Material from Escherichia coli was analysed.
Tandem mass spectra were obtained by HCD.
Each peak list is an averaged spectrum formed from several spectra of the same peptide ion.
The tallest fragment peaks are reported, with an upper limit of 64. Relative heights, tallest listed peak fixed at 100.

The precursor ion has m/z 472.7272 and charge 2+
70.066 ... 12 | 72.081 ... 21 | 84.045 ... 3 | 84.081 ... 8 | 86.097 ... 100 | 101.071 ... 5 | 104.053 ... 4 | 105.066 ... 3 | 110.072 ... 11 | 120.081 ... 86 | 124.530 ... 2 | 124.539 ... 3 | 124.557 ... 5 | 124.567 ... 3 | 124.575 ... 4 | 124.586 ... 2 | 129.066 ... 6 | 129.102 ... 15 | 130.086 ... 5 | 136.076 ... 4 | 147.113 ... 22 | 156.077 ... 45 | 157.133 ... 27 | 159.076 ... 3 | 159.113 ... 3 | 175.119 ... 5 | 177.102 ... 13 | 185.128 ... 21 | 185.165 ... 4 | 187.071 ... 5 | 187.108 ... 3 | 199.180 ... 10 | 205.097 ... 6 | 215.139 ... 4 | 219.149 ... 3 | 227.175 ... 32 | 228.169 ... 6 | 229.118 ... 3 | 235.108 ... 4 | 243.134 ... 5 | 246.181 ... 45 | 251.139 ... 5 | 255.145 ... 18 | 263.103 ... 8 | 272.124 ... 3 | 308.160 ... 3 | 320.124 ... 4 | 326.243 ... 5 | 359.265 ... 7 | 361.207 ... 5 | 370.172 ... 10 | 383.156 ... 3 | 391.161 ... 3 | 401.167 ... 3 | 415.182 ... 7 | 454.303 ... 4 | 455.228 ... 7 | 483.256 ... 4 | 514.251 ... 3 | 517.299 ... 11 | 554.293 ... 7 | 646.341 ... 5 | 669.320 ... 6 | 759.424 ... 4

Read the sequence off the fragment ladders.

The precursor's neutral mass is 943.440 Da, given m/z 472.7272 and charge 2+.

Beginning at water plus a proton (19.018), read the y ions from the C-terminus:
y1 156.077: +137.059 = H
y2 255.145: +99.068 = V
y3 370.172: +115.027 = D
y4 483.256: +113.084 = L/I
y5 554.293: +71.037 = A
y6 669.320: +115.027 = D
Step from the last y ion to MH+: 275.13 = a mass that would fit F + Q, or K + M(+15.99)

Start at 1.007 (a proton) and follow the b series from the N-terminus:
b 129.066: +128.059 = a mass that would fit Q, or A + G
b 391.161: +262.095 = a mass that would fit D + F, or M + M

b 129.066 plus y 669.320 differs from the neutral mass plus two protons by 147.07 = F

So far the sequence reads <gap 128.059>FDALDVH, with masses in place of the unread parts. L = Leu or Ile.

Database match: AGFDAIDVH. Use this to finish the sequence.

128.059 = AG (calculated 128.059)
Peptide mass: 943.440 Da (calculated).

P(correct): 0.99
Explained peaks: L/I immonium (86.097) | F immonium (120.081) | y1 (156.077) | internal AI-CO (157.133) | V immonium (72.081) | internal AI (185.128) | y2 (255.145) | internal GF-CO (177.102) | H immonium (110.072) | y3 (370.172) | internal FD (263.103) | internal DAID (415.182) | y5 (554.293) | b2 (129.066) | y6 (669.320) | internal GF (205.097) | a2 (101.071) | internal DA (187.071) | internal GFD (320.124) | y4 (483.256) | internal FD-CO (235.108) | internal DA-CO (159.076) | b4 (391.161) | internal ID (229.118)